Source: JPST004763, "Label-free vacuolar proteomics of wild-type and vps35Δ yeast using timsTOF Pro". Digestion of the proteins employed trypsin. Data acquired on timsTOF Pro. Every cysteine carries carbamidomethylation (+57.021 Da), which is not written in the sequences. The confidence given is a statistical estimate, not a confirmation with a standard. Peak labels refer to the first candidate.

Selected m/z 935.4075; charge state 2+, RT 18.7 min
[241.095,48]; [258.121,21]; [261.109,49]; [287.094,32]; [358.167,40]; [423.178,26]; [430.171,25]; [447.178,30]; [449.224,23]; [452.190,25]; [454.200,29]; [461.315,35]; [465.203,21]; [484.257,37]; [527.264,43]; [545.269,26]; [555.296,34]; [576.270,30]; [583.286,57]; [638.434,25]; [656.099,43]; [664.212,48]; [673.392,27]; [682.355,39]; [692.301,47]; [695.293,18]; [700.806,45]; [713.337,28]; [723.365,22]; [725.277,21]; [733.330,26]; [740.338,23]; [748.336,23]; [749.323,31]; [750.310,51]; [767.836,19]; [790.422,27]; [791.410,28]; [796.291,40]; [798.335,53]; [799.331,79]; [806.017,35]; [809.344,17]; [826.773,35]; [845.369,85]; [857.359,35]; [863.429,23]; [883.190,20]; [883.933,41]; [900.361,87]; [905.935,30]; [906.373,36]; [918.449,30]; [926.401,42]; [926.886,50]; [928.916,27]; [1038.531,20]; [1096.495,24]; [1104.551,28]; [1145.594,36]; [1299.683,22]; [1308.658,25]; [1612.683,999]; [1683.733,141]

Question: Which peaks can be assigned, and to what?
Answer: 740.338: y6, 900.361: y7, 700.806: y11(2+), 1612.683: y13, 1683.733: y14, 258.121: b2, 583.286: b5, 857.359: b7, 692.301: y11-NH3(2+), 749.323: y12-H2O(2+), 798.335: y13-NH3(2+), 452.190: b4-H2O, 926.401: precursor-H2O(2+), 926.886: precursor-NH3(2+)

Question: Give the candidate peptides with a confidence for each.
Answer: WAPDLNCICYMGNQK, probability 99%

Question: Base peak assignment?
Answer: The m/z 1612.683 peak is y13, meaning the last 13 residues (PDLNCICYMGNQK), charge 1+.

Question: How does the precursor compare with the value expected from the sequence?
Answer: From the calculated m/z, 935.4077, an error of -0.2 ppm follows.